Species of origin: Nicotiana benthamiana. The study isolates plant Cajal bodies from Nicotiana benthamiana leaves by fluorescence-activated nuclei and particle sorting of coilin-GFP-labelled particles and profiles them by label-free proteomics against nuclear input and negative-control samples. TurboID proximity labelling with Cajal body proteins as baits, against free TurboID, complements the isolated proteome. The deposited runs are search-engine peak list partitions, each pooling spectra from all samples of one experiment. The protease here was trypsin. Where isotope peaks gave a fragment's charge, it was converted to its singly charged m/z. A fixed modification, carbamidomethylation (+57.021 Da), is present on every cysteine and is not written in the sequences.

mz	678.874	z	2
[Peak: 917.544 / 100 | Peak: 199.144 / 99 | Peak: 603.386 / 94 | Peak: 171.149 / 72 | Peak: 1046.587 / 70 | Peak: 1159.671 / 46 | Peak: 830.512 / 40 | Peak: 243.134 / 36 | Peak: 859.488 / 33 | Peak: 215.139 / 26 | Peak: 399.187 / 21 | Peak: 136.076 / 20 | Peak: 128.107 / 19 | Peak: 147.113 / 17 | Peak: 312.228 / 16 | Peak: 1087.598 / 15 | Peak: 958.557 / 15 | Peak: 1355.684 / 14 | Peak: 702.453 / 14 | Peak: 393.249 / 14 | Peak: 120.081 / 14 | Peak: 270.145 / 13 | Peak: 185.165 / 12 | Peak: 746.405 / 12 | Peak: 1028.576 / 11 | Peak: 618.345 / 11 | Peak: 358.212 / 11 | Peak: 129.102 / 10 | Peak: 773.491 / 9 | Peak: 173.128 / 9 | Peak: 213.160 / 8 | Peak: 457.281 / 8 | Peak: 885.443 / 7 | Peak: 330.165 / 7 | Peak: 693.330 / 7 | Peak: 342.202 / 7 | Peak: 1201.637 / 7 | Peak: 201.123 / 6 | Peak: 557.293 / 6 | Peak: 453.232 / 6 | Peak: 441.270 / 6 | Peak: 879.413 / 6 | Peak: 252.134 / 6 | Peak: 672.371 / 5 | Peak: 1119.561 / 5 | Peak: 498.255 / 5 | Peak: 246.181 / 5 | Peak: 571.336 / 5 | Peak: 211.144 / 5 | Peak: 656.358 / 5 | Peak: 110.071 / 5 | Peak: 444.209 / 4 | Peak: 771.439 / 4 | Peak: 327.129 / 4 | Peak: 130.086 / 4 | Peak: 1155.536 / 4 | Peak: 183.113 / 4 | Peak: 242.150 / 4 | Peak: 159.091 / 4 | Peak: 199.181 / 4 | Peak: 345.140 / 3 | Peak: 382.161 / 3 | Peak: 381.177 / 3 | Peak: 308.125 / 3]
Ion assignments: y1+ 147.113, y6+ 618.345, y7+ 746.405, y8+ 859.488, y9+ 958.557, y10+ 1087.598, y11+ 1201.637, b2+ 270.145, b3+ 399.187, b4+ 498.255, y1-H2O+ 129.102, y1-NH3+ 130.086, b2-H2O+ 252.134, b3-H2O+ 381.177, b3-NH3+ 382.161, a1+ 128.107, a2+ 242.150
Possible sequences:
1. (ac)-INEVLQAEASLK	more likely than not, 75%
2. something unlisted	less likely, 25%
Neutral mass: 1355.733 Da